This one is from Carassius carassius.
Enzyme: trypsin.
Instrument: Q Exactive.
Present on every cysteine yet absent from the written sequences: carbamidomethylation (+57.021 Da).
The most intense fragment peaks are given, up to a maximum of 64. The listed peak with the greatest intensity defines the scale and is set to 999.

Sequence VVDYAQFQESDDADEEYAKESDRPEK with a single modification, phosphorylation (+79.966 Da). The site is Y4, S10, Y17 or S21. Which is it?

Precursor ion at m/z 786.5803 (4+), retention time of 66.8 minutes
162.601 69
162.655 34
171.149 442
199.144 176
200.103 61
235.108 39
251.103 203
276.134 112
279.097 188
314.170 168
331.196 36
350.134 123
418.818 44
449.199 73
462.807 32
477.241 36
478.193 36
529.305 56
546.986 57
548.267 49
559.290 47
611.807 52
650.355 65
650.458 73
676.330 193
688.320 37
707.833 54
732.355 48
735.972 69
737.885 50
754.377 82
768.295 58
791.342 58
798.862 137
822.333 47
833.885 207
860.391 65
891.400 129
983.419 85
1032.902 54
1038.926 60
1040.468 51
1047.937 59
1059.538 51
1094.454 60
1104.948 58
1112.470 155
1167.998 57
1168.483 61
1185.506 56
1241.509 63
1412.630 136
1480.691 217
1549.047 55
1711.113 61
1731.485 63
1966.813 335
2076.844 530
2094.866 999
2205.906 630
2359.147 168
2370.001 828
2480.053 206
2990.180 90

The site turns out to be S10: VVDYAQFQES[+79.9663]DDADEEYAKESDRPEK. The assignment to S10 agrees with b4 at 477.241 and b5 at 548.267, while the assignment to Y4 does not. The evidence from y14 2+ at 833.885, y15 2+ at 891.400 and y12 at 1480.691 fits S10 and not Y17. Ion evidence (y14 2+ at 833.885, y15 2+ at 891.400 and y12 at 1480.691) fits S10, not S21.

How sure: confident, 99%
Annotation: a2 171.15; b2 199.14; int(AQ) 200.10; int(YA) 235.11; int(DY-CO) 251.10; int(QF) 276.13; int(DY) 279.10; b3 314.17; int(DYA) 350.13; b4 477.24; int(DYAQ) 478.19; y4 529.31; b5 548.27; y10 2+ 611.81; b6 676.33; y14 2+ 833.89; y15 2+ 891.40; y17-H3PO4 2+ 983.42; y18-H3PO4 2+ 1047.94; y9 1059.54; y20-H3PO4 2+ 1185.51; b21-H2O 2+ 1241.51; y12 1480.69; y18-H3PO4 2094.87; y20-H3PO4 2370.00